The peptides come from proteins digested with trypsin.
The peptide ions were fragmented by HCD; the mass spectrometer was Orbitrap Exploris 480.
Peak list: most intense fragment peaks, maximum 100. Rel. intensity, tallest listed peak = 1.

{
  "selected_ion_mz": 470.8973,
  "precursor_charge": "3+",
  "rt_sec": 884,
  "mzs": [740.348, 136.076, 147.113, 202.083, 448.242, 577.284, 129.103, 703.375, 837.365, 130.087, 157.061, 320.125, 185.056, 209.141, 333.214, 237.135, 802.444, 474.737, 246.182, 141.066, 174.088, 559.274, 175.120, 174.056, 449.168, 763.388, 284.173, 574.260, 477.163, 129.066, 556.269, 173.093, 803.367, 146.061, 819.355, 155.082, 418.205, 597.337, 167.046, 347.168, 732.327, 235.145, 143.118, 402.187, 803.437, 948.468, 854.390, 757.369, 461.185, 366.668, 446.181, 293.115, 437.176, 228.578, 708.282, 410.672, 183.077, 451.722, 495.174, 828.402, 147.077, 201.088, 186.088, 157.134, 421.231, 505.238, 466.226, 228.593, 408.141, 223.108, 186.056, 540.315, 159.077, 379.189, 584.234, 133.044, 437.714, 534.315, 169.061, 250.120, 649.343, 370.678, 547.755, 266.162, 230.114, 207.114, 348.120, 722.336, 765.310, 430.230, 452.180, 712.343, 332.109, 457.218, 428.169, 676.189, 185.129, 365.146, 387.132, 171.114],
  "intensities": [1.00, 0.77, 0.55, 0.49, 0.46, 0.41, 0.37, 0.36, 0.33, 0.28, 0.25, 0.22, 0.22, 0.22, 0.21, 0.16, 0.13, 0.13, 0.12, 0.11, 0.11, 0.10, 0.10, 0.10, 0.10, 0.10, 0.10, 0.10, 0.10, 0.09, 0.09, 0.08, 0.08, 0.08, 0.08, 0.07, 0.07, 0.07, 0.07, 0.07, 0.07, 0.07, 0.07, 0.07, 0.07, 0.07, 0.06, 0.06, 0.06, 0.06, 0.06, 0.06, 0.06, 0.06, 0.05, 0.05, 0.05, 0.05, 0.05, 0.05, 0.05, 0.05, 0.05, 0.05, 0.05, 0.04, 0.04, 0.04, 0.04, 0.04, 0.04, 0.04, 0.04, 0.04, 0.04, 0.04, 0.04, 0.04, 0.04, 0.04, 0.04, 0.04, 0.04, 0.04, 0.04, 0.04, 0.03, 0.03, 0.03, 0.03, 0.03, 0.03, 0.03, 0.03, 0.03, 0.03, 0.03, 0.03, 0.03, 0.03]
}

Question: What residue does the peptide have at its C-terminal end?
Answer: Residue: lysine (K).

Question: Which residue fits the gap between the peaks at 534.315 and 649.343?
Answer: The spacing comes out at 115.028. That corresponds to aspartate (D), residue mass 115.027.

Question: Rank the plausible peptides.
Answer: EAVYGQNDIHHK, near certain

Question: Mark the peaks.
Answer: 129.103 y1-H2O | 130.087 y1-NH3 | 136.076 imm. Y | 147.113 y1 | 173.093 a2 | 183.077 b2-H2O | 201.088 b2 | 266.162 y2-H2O | 284.173 y2 | 421.231 y3 | 437.714 y7-NH3^2 | 466.226 y8-NH3^2 | 474.737 y8^2 | 534.315 y4 | 547.755 y9-NH3^2 | 556.269 y9^2 | 649.343 y5 | 763.388 y6 | 948.468 y8

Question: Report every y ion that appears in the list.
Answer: y1, y2, y3, y4, y5, y6, y8 and y9.

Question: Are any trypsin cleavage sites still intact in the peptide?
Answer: Missed sites: 0.

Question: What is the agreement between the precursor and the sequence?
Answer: Since the calculated m/z is 470.8969, the error works out to +0.9 ppm.

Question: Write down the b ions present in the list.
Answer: b2.